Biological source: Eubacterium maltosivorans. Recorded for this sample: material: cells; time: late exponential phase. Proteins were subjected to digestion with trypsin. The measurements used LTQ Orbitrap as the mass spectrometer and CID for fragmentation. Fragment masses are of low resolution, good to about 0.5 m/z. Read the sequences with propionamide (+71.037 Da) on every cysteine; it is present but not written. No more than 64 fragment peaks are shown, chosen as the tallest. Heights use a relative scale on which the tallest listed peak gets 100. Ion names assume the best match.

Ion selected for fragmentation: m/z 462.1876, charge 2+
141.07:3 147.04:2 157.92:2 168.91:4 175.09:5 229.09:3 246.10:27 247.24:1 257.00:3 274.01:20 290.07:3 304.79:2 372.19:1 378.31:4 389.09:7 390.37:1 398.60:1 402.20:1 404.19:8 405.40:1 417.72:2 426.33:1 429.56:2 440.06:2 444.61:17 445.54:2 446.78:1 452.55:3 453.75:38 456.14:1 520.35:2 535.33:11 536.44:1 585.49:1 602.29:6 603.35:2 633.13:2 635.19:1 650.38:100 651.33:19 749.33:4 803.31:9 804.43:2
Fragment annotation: 175.09 [y1 +R] | 290.07 [y2 +D] | 404.19 [y3 +N] | 535.33 [y4 +M] | 650.38 [y5 +D] | 274.01 [b2 +CV] | 389.09 [b3 +D] | 520.35 [b4 +M] | 246.10 [a2] | 536.44 [y4 13C] | 651.33 [y5 13C]
Peptide matches:
- CVDMNDR 0.99
Error: -3.3 ppm; Share of listed intensity explained: 62%; Backbone bonds with an ion: 5 of 6; Protein's organism: Eubacterium maltosivorans; Residues the ladder does not order: C1-V2